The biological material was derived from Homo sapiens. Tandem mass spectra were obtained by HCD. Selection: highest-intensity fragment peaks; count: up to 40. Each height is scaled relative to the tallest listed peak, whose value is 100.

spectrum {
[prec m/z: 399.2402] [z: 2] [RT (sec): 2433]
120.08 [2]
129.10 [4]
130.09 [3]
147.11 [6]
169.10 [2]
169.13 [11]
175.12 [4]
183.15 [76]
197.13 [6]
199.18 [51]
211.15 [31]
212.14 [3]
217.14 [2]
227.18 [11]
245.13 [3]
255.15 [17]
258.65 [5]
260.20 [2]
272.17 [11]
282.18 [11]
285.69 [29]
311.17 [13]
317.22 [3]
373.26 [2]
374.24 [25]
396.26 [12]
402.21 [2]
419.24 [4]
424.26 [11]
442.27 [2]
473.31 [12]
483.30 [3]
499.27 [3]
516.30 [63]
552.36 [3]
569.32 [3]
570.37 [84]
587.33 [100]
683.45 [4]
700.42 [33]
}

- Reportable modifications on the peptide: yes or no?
  No, there is none to report.

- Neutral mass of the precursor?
  796.466 Da, from (m/z − 1.00728) × 2.

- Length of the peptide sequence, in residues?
  A total of 7 residues.

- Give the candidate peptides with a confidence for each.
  {"PIAPFPR": "99%"}

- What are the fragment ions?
  y1	175.12
y2	272.17
y3	419.24
y4	516.30
y4^2	258.65
y5	587.33
y6	700.42
b2	211.15
b3	282.18
y2-17	255.15
y3-17	402.21
y4-17	499.27
a2	183.15
internal AP	169.10
internal PF-28	217.14
internal PF	245.13
imm. F	120.08

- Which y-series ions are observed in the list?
  y1, y2, y3, y4, y5 and y6.

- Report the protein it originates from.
  4-aminobutyrate aminotransferase, mitochondrial (ABAT, P80404), residues 244 to 250.

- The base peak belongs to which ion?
  The signal at m/z 587.33 is annotated y5: the last 5 residues (APFPR), charge 1+.